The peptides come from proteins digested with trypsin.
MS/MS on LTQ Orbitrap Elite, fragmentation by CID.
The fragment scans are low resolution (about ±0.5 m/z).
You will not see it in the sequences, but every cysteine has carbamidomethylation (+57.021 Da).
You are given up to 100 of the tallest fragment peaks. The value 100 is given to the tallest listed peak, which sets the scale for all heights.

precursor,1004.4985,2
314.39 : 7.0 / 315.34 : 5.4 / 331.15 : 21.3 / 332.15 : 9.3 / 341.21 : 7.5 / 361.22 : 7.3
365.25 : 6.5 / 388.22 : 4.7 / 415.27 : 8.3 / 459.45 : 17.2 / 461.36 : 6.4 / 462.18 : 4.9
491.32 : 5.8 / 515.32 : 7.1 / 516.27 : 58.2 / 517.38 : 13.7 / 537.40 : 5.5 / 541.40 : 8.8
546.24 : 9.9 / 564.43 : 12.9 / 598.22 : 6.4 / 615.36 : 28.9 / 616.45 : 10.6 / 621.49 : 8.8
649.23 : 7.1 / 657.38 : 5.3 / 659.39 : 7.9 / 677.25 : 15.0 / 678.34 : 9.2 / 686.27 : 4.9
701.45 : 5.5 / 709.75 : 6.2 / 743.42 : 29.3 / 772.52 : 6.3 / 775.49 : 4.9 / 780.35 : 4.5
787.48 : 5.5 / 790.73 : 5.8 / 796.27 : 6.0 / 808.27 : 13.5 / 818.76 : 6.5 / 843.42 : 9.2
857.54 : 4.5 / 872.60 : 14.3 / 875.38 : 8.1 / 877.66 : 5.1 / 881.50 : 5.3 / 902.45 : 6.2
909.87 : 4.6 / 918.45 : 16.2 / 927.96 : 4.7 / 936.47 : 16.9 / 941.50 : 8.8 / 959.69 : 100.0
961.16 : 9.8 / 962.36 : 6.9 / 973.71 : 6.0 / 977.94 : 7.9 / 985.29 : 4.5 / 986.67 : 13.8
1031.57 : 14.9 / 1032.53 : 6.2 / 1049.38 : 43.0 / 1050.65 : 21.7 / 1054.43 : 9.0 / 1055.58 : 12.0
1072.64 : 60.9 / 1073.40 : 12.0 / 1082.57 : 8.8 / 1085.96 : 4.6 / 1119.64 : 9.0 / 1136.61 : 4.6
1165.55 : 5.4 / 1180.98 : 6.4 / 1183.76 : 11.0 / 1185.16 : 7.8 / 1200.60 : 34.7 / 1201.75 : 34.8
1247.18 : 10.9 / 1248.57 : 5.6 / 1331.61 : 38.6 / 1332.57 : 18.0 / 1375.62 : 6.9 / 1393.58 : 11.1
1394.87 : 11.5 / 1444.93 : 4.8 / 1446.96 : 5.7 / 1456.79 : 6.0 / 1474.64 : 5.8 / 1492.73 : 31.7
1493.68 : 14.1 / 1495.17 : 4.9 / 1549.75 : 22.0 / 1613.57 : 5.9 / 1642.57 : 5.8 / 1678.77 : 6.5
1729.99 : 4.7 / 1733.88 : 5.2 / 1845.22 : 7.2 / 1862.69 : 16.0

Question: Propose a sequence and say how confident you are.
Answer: MTDSELMQLSEQVGQALK
Est. probability: 99%

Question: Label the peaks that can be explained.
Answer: 331.15 -> y3, 459.45 -> y4, 516.27 -> y5, 517.38 -> y5 iso1, 546.24 -> b5-H2O, 615.36 -> y6, 616.45 -> y6 iso1, 649.23 -> a6, 659.39 -> b6-H2O, 677.25 -> b6, 743.42 -> y7, 780.35 -> a7, 787.48 -> y14 2+, 808.27 -> b7, 872.60 -> y8, 918.45 -> b8-H2O, 936.47 -> b8, 941.50 -> y9-H2O, 959.69 -> y9, 1031.57 -> b9-H2O, 1049.38 -> b9, 1055.58 -> y10-NH3, 1072.64 -> y10, 1136.61 -> b10, 1200.60 -> y11, 1248.57 -> b11-NH3, 1331.61 -> y12, 1332.57 -> y12 iso1, 1375.62 -> b12-H2O, 1393.58 -> b12, 1444.93 -> y13, 1474.64 -> b13-H2O, 1492.73 -> b13, 1493.68 -> b13 iso1, 1549.75 -> b14

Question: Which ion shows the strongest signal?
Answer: The ion at m/z 959.69 is y9, corresponding to the last 9 residues (SEQVGQALK), charge 1+.

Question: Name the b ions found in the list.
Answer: b6, b7, b8, b9, b10, b12, b13 and b14.

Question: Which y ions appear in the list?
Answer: y3, y4, y5, y6, y7, y8, y9, y10, y11, y12, y13 and y14.

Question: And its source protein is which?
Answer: Nicotinamide-nucleotide amidohydrolase PncC (pncC, P0A6G3), residues 1 to 18.